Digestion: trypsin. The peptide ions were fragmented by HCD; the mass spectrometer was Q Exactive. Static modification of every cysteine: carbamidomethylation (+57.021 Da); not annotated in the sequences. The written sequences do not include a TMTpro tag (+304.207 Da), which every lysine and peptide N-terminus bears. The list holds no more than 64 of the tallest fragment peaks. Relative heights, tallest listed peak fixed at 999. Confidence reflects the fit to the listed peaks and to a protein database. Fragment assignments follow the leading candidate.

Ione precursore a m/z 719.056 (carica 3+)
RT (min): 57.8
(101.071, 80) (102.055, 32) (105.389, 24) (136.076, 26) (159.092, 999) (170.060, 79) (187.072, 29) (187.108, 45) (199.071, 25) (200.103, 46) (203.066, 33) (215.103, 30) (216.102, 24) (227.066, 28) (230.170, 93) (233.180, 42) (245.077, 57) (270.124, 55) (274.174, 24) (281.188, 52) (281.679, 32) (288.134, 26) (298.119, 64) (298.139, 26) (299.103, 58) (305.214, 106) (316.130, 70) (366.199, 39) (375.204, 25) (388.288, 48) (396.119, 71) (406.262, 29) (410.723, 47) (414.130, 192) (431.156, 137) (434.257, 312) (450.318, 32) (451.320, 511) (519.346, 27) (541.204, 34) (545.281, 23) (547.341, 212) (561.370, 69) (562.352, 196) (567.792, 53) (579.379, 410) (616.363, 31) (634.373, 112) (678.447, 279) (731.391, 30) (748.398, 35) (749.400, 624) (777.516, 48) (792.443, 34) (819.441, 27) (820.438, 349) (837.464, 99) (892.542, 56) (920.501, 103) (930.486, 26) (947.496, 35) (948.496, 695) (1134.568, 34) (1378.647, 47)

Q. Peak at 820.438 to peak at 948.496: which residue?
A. They sit 128.058 apart, and that matches glutamine (Q) (residue mass 128.059).

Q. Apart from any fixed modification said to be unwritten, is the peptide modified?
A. None.

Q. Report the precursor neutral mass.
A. It comes to 2154.146 Da, via (m/z − 1.00728) × 3.

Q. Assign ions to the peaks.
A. 101.071 immonium Q | 102.055 immonium E | 159.092 immonium W | 187.072 internal-DA | 187.108 internal-DV-CO | 200.103 internal-AQ | 203.066 internal-SD | 215.103 internal-DV | 227.066 internal-ED-H2O | 245.077 internal-ED | 281.679 y(2)-NH3++ | 288.134 internal-WE-CO | 298.119 internal-WE-H2O | 305.214 cleaved tag | 316.130 internal-WE | 406.262 a(1) | 431.156 internal-WED | 434.257 b(1) | 451.320 y(1) | 519.346 a(2) | 547.341 b(2) | 561.370 y(2)-H2O | 562.352 y(2)-NH3 | 579.379 y(2) | 616.363 b(3)-H2O | 634.373 b(3) | 678.447 y(3) | 731.391 b(4)-H2O | 749.400 b(4) | 777.516 y(4) | 792.443 a(5) | 820.438 b(5) | 892.542 y(5) | 920.501 a(6) | 930.486 b(6)-H2O | 948.496 b(6) | 1134.568 b(7) | 1378.647 b(9)

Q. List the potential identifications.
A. {"EISDAQWEDVVQK": "almost certain, 99%"}

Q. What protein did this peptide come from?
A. Male-enhanced antigen 1 (MEA1, Q16626), residues 161 to 173.

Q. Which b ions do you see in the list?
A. b1, b2, b3, b4, b5, b6, b7 and b9.

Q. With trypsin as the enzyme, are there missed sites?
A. No.